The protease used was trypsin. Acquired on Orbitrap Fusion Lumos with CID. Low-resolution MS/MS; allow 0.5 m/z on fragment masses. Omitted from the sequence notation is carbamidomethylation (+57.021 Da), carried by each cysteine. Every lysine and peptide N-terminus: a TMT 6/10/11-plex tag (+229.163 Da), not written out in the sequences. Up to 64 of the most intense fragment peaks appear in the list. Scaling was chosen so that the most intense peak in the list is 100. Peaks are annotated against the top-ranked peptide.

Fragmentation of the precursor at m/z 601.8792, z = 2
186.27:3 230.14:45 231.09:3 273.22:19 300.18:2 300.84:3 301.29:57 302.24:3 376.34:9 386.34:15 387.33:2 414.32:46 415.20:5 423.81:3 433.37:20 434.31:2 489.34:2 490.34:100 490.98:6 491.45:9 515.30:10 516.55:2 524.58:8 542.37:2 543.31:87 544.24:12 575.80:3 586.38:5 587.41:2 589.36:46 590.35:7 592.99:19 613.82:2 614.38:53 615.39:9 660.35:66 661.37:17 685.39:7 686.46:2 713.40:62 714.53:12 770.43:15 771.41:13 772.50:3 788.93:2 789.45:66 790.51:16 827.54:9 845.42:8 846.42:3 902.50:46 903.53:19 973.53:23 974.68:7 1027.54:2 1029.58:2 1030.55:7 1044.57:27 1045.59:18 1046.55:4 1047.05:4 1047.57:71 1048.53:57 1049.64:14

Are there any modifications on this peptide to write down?
No reportable modification.

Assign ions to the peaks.
mz,ion
490.34,y3
543.31,b3
789.45,y6
660.35,y5
713.40,b5
301.29,b1
614.38,b4
414.32,b2
902.50,y7
589.36,y4
433.37,y2
903.53,y7 M+1
592.99,parent-18^2
273.22,a1
661.37,y5 M+1
790.51,y6 M+1
770.43,b6
386.34,a2 or y6-18^2
714.53,b5 M+1
544.24,b3 M+1
515.30,a3
615.39,b4 M+1
376.34,y1
827.54,b7
685.39,a5
590.35,y4 M+1
586.38,a4
434.31,y2 M+1

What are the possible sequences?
{"AIEAVGGK": "almost certain"}

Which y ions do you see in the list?
y1, y2, y3, y4, y5, y6 and y7.

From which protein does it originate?
50S ribosomal protein L7/L12 (rpl12, B1X4C6), residues 118 to 125.